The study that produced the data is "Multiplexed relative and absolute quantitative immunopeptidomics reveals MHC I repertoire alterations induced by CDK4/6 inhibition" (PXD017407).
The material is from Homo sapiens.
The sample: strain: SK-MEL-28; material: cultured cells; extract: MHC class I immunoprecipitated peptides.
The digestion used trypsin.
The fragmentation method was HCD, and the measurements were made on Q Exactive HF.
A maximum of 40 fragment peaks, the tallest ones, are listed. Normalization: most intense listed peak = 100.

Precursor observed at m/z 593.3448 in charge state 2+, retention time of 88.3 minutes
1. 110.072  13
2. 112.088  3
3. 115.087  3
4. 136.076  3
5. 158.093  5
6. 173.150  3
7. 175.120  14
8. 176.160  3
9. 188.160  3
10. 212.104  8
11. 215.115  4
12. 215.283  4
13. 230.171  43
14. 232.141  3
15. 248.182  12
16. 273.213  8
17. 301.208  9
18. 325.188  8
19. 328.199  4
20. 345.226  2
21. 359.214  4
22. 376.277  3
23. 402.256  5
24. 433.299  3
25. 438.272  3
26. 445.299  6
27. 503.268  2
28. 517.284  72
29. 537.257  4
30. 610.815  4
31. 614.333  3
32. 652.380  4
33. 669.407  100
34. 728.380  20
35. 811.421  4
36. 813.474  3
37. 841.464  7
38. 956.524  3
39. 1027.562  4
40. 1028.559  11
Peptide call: (+229.16)-ATDPNILGR (99%)
Mods: a TMT 6/10/11-plex tag on the N-terminus; Molecular formula: C48[13C]4H89N14[15N]O16; Precursor mass error: +2.9 ppm; Backbone bonds with an ion: 8 of 8; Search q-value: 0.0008; Protein match: DNA-dependent protein kinase catalytic subunit (PRKDC, P78527); Measured neutral mass: 1184.675 Da; Cleavage: one end was not made by the enzyme
Peaks accounted for: y1 = 175.120, y2 = 232.141, y3 = 345.226, y6 = 669.407, b1 = 301.208, b2 = 402.256, b3 = 517.284, b4 = 614.333, b5 = 728.380, b6 = 841.464, y1-NH3 = 158.093, y2-NH3 = 215.115, y3-NH3 = 328.199, y6-NH3 = 652.380, a1 = 273.213, a6 = 813.474, internal PN = 212.104, internal PNI = 325.188, internal PNIL = 438.272, immonium R-NH3 = 112.088, cleaved tag = 230.171